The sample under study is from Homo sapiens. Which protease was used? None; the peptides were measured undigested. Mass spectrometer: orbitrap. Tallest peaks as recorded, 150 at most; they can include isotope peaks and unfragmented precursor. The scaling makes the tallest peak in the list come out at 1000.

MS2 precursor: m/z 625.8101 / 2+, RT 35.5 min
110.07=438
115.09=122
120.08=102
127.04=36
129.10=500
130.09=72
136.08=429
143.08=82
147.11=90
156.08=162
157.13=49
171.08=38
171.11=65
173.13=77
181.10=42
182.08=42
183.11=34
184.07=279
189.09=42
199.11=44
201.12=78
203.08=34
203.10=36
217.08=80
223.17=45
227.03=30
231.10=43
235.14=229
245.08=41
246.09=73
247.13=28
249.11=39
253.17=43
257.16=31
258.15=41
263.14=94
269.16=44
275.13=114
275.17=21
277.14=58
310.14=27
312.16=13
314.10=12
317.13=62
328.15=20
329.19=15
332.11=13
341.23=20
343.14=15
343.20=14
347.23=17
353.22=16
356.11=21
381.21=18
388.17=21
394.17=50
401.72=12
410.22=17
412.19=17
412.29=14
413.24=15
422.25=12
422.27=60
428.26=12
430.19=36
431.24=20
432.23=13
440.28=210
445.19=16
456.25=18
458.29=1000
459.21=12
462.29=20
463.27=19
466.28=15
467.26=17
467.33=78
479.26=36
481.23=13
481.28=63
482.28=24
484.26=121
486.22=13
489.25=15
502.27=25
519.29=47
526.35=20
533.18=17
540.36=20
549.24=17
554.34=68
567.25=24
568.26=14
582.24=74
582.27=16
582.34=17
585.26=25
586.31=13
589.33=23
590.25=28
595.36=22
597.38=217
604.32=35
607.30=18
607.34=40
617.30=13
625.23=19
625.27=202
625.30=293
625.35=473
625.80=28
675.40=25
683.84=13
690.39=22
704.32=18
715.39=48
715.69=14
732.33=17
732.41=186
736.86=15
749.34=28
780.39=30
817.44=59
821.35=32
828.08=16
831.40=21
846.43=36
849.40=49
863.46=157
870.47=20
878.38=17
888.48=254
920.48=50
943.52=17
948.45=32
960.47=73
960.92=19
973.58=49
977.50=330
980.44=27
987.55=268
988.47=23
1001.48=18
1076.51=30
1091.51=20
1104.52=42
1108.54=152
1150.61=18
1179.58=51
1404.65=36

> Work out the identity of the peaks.
115.09 (a2), 120.08 (Imm-F), 129.10 (y1-H2O), 130.09 (y1-NH3), 143.08 (b2), 147.11 (y1), 257.16 (y2-H2O), 258.15 (y2-NH3), 275.17 (y2), 317.13 (AMN internal), 388.17 (b4), 432.23 (y7^2+), 459.21 (NMGR internal), 489.25 (y8^2+), 502.27 (y4-NH3), 519.29 (y4), 617.30 (parent-NH3^2+), 675.40 (y5), 715.39 (y6-NH3), 732.33 (b7), 732.41 (y6), 846.43 (y7-NH3), 863.46 (y7), 960.47 (y8-NH3), 977.50 (y8), 1076.51 (a10), 1091.51 (y9-NH3), 1104.52 (b10), 1108.54 (y9), 1179.58 (y10)

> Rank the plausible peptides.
{"AAMNMGRPFQK": "99%"}

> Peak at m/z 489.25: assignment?
Peak m/z 489.25 -> y8^2+: the last 8 residues (NMGRPFQK), charge 2+.

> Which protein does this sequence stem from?
La-related protein 4 (LARP4, Q71RC2), residues 362 to 372.

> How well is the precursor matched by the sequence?
Using the theoretical m/z of 625.8103, one obtains an error of -0.3 ppm.

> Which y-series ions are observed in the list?
y1, y2, y4, y5, y6, y7, y8, y9 and y10.